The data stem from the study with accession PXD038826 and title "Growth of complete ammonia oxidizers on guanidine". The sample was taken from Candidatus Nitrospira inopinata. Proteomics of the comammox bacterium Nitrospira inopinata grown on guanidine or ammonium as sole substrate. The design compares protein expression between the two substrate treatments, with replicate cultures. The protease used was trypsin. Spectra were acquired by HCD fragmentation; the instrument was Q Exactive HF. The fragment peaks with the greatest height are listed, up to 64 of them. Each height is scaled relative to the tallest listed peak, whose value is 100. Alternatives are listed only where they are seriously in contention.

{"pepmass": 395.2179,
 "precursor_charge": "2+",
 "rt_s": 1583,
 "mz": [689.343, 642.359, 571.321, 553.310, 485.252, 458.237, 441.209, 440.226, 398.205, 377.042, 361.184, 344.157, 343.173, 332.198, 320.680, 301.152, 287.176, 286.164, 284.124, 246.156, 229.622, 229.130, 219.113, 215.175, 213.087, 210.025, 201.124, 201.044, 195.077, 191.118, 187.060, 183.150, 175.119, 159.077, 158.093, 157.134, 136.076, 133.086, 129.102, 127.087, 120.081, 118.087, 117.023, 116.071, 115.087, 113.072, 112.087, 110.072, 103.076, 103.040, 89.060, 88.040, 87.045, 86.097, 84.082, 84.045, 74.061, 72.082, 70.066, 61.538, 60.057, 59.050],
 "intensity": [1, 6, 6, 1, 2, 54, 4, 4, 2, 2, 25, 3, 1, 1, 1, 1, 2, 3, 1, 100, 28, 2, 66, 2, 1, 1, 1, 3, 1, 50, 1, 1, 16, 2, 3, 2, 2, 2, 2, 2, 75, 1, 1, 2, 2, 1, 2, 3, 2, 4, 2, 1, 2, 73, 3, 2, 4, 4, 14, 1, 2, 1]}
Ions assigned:
70.066  immonium P
86.097  immonium L/I
112.087  immonium R-NH3
120.081  immonium F
158.093  y1-NH3
175.119  y1
191.118  a2
213.087  int(PN(deam))
219.113  b2
229.130  y2-NH3
229.622  y4++
246.156  y2
284.124  int(PN(deam)A)
286.164  y5++
332.198  b3
343.173  y3-H2O
344.157  y3-NH3
361.184  y3
440.226  y4-H2O
441.209  y4-NH3
458.237  y4
571.321  y5
642.359  y6
Interpretation: FALPN(deam)AR (almost certain, 99%)
Modifications: deamidation on N5
Formula: C36H56N10O10
Theoretical neutral mass: 788.4181 Da
Intensity explained: 88%
Bond coverage: 6 of 6
Source protein: ATP-dependent Clp protease proteolytic subunit (clpP, A0A0S4KRV9)
Species: Candidatus Nitrospira
Measured neutral mass: 788.421 Da